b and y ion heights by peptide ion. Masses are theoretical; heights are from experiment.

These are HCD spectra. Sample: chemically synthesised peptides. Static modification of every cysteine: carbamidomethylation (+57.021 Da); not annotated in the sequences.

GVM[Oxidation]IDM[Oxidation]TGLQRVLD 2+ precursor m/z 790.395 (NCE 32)
m/z: 157.097 | rel_int: 250 | ann: b2
m/z: 247.129 | rel_int: 80 | ann: y2
m/z: 304.133 | rel_int: 1000 | ann: b3
m/z: 417.217 | rel_int: 50 | ann: b4
m/z: 502.298 | rel_int: 210 | ann: y4
m/z: 532.244 | rel_int: 50 | ann: b5
m/z: 617.800 | rel_int: 80 | ann: b11^2
m/z: 630.357 | rel_int: 170 | ann: y5
m/z: 679.279 | rel_int: 20 | ann: b6
m/z: 743.441 | rel_int: 80 | ann: y6
m/z: 780.327 | rel_int: 30 | ann: b7
m/z: 800.462 | rel_int: 340 | ann: y7
m/z: 901.510 | rel_int: 280 | ann: y8
m/z: 1048.546 | rel_int: 230 | ann: y9
m/z: 1163.573 | rel_int: 380 | ann: y10
m/z: 1234.592 | rel_int: 20 | ann: b11
m/z: 1276.657 | rel_int: 200 | ann: y11

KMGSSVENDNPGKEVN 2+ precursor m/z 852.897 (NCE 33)
m/z: 133.061 | rel_int: 268 | ann: y1
m/z: 232.129 | rel_int: 125 | ann: y2
m/z: 260.143 | rel_int: 179 | ann: b2
m/z: 317.164 | rel_int: 71 | ann: b3
m/z: 361.172 | rel_int: 54 | ann: y3
m/z: 404.196 | rel_int: 89 | ann: b4
m/z: 489.267 | rel_int: 179 | ann: y4
m/z: 491.228 | rel_int: 54 | ann: b5
m/z: 531.730 | rel_int: 54 | ann: b10^2
m/z: 546.288 | rel_int: 107 | ann: y5
m/z: 590.297 | rel_int: 286 | ann: b6
m/z: 643.341 | rel_int: 750 | ann: y6
m/z: 672.814 | rel_int: 89 | ann: b13^2
m/z: 719.339 | rel_int: 196 | ann: b7
m/z: 723.329 | rel_int: 143 | ann: y14^2
m/z: 737.336 | rel_int: 1000 | ann: b14^2
m/z: 757.384 | rel_int: 161 | ann: y7
m/z: 786.870 | rel_int: 464 | ann: b15^2
m/z: 833.382 | rel_int: 89 | ann: b8
m/z: 872.411 | rel_int: 71 | ann: y8
m/z: 948.409 | rel_int: 339 | ann: b9
m/z: 986.454 | rel_int: 71 | ann: y9
m/z: 1062.452 | rel_int: 714 | ann: b10
m/z: 1115.496 | rel_int: 107 | ann: y10
m/z: 1214.565 | rel_int: 71 | ann: y11
m/z: 1216.526 | rel_int: 214 | ann: b12

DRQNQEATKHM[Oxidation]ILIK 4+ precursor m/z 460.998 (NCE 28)
m/z: 147.113 | rel_int: 189 | ann: y1
m/z: 257.622 | rel_int: 158 | ann: b4^2
m/z: 260.197 | rel_int: 74 | ann: y2
m/z: 272.135 | rel_int: 137 | ann: b2
m/z: 317.204 | rel_int: 32 | ann: y5^2
m/z: 321.651 | rel_int: 200 | ann: b5^2
m/z: 357.551 | rel_int: 53 | ann: y9^3
m/z: 373.281 | rel_int: 53 | ann: y3
m/z: 385.733 | rel_int: 63 | ann: y6^2
m/z: 386.173 | rel_int: 95 | ann: b6^2
m/z: 400.194 | rel_int: 242 | ann: b3
m/z: 443.252 | rel_int: 32 | ann: y11^3
m/z: 449.781 | rel_int: 95 | ann: y7^2
m/z: 486.365 | rel_int: 42 | ann: y4
m/z: 500.305 | rel_int: 326 | ann: y8^2
m/z: 514.237 | rel_int: 400 | ann: b4
m/z: 527.932 | rel_int: 21 | ann: b13^3
m/z: 535.823 | rel_int: 1000 | ann: y9^2
m/z: 600.344 | rel_int: 547 | ann: y10^2
m/z: 633.400 | rel_int: 42 | ann: y5
m/z: 642.295 | rel_int: 211 | ann: b5
m/z: 664.374 | rel_int: 32 | ann: y11^2
m/z: 770.459 | rel_int: 116 | ann: y6
m/z: 771.338 | rel_int: 42 | ann: b6

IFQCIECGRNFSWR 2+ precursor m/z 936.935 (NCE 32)
m/z: 175.119 | rel_int: 1000 | ann: y1
m/z: 261.160 | rel_int: 240 | ann: b2
m/z: 361.198 | rel_int: 230 | ann: y2
m/z: 389.218 | rel_int: 690 | ann: b3
m/z: 448.230 | rel_int: 260 | ann: y3
m/z: 541.751 | rel_int: 930 | ann: y8^2
m/z: 549.249 | rel_int: 240 | ann: b4
m/z: 595.299 | rel_int: 210 | ann: y4
m/z: 662.814 | rel_int: 130 | ann: y10^2
m/z: 709.342 | rel_int: 440 | ann: y5
m/z: 742.830 | rel_int: 110 | ann: y11^2
m/z: 806.859 | rel_int: 170 | ann: y12^2
m/z: 880.393 | rel_int: 250 | ann: y13^2
m/z: 1082.495 | rel_int: 210 | ann: y8
m/z: 1164.529 | rel_int: 200 | ann: b9
m/z: 1425.640 | rel_int: 150 | ann: b11
m/z: 1512.672 | rel_int: 170 | ann: b12
m/z: 1698.752 | rel_int: 290 | ann: b13

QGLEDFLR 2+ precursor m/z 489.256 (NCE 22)
m/z: 175.119 | rel_int: 430 | ann: y1
m/z: 186.087 | rel_int: 110 | ann: b2
m/z: 288.203 | rel_int: 330 | ann: y2
m/z: 299.171 | rel_int: 150 | ann: b3
m/z: 340.174 | rel_int: 50 | ann: y5^2
m/z: 396.716 | rel_int: 180 | ann: y6^2
m/z: 425.227 | rel_int: 20 | ann: y7^2
m/z: 428.214 | rel_int: 30 | ann: b4
m/z: 435.271 | rel_int: 570 | ann: y3
m/z: 543.241 | rel_int: 30 | ann: b5
m/z: 550.298 | rel_int: 1000 | ann: y4
m/z: 679.341 | rel_int: 520 | ann: y5
m/z: 792.425 | rel_int: 140 | ann: y6
m/z: 849.446 | rel_int: 110 | ann: y7

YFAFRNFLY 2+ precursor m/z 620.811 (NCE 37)
m/z: 182.081 | rel_int: 250 | ann: y1
m/z: 295.165 | rel_int: 60 | ann: y2
m/z: 311.139 | rel_int: 250 | ann: b2
m/z: 382.176 | rel_int: 50 | ann: b3
m/z: 400.198 | rel_int: 20 | ann: b6^2
m/z: 685.346 | rel_int: 80 | ann: b5
m/z: 712.378 | rel_int: 90 | ann: y5
m/z: 799.389 | rel_int: 290 | ann: b6
m/z: 859.446 | rel_int: 220 | ann: y6
m/z: 930.483 | rel_int: 1000 | ann: y7
m/z: 946.457 | rel_int: 240 | ann: b7
m/z: 1059.541 | rel_int: 70 | ann: b8
m/z: 1077.552 | rel_int: 250 | ann: y8

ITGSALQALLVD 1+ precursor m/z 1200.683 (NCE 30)
m/z: 215.139 | rel_int: 40 | ann: b2
m/z: 430.230 | rel_int: 500 | ann: b5
m/z: 543.314 | rel_int: 210 | ann: b6
m/z: 671.372 | rel_int: 220 | ann: b7
m/z: 742.409 | rel_int: 1000 | ann: b8
m/z: 855.493 | rel_int: 670 | ann: b9
m/z: 968.578 | rel_int: 160 | ann: b10

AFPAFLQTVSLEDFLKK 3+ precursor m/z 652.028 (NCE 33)
m/z: 147.113 | rel_int: 120 | ann: y1
m/z: 219.113 | rel_int: 380 | ann: b2
m/z: 268.184 | rel_int: 30 | ann: y4^2
m/z: 275.208 | rel_int: 210 | ann: y2
m/z: 316.166 | rel_int: 580 | ann: b3
m/z: 325.697 | rel_int: 20 | ann: y5^2
m/z: 388.292 | rel_int: 80 | ann: y3
m/z: 390.219 | rel_int: 40 | ann: y6^2
m/z: 446.761 | rel_int: 90 | ann: y7^2
m/z: 490.277 | rel_int: 200 | ann: y8^2
m/z: 535.360 | rel_int: 180 | ann: y4
m/z: 539.811 | rel_int: 40 | ann: y9^2
m/z: 590.335 | rel_int: 40 | ann: y10^2
m/z: 647.355 | rel_int: 20 | ann: b6
m/z: 650.387 | rel_int: 190 | ann: y5
m/z: 654.364 | rel_int: 110 | ann: y11^2
m/z: 710.906 | rel_int: 90 | ann: y12^2
m/z: 775.414 | rel_int: 20 | ann: b7
m/z: 779.430 | rel_int: 400 | ann: y6
m/z: 784.440 | rel_int: 300 | ann: y13^2
m/z: 819.959 | rel_int: 190 | ann: y14^2
m/z: 868.485 | rel_int: 690 | ann: y15^2
m/z: 892.514 | rel_int: 220 | ann: y7
m/z: 979.546 | rel_int: 1000 | ann: y8
m/z: 1078.614 | rel_int: 230 | ann: y9
m/z: 1179.662 | rel_int: 350 | ann: y10
m/z: 1307.721 | rel_int: 180 | ann: y11
m/z: 1420.805 | rel_int: 80 | ann: y12
m/z: 1567.873 | rel_int: 40 | ann: y13

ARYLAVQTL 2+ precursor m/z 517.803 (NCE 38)
m/z: 132.102 | rel_int: 270 | ann: y1
m/z: 228.146 | rel_int: 70 | ann: b2
m/z: 233.150 | rel_int: 370 | ann: y2
m/z: 288.169 | rel_int: 20 | ann: b5^2
m/z: 391.209 | rel_int: 50 | ann: b3
m/z: 504.293 | rel_int: 150 | ann: b4
m/z: 575.330 | rel_int: 1000 | ann: b5
m/z: 674.398 | rel_int: 570 | ann: b6
m/z: 802.457 | rel_int: 270 | ann: b7
m/z: 903.505 | rel_int: 20 | ann: b8

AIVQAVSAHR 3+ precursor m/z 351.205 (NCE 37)
m/z: 156.593 | rel_int: 50 | ann: y2^2
m/z: 175.119 | rel_int: 800 | ann: y1
m/z: 185.128 | rel_int: 110 | ann: b2
m/z: 192.111 | rel_int: 40 | ann: y3^2
m/z: 235.627 | rel_int: 60 | ann: y4^2
m/z: 312.178 | rel_int: 260 | ann: y2
m/z: 383.215 | rel_int: 210 | ann: y3
m/z: 470.247 | rel_int: 1000 | ann: y4
m/z: 569.315 | rel_int: 480 | ann: y5
m/z: 640.353 | rel_int: 580 | ann: y6
m/z: 768.411 | rel_int: 210 | ann: y7